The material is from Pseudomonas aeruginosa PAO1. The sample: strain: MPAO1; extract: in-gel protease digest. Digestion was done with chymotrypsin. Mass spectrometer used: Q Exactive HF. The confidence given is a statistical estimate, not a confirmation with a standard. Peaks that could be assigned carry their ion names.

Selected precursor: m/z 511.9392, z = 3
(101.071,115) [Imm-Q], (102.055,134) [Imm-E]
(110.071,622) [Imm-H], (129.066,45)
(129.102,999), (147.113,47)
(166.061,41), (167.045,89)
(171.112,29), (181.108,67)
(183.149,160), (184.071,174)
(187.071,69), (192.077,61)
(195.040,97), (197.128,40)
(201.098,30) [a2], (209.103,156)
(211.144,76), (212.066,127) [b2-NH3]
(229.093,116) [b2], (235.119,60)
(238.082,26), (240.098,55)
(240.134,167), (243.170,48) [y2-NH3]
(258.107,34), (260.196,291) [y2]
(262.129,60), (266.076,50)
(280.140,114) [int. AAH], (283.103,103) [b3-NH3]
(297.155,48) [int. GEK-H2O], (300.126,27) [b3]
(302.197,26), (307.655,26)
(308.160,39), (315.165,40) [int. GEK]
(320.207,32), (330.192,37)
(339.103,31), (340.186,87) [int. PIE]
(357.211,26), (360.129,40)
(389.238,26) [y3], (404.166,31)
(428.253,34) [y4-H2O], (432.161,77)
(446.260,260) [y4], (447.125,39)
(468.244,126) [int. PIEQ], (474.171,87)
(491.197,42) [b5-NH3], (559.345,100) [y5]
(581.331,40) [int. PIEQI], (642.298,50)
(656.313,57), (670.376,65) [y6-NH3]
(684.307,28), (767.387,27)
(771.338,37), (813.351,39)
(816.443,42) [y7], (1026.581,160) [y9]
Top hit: NNAAHPIEQIGEKL
Posterior probability: 0.99
Mods: none | Chemical formula: C66H108N20O22 | Precursor mass error: +0.7 ppm | Bond coverage: 8 of 13 | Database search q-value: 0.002 | Source protein: Ketol-acid reductoisomerase (NADP(+)) (ilvC, Q9HVA2) | Residues: 307-320 | Taxon: Pseudomonas aeruginosa | Precursor neutral mass: 1532.796 Da | Peptide ends: one end was not made by the enzyme | Order not shown by the fragments: A4-H5, P6-I7, E8-Q9, K13-L14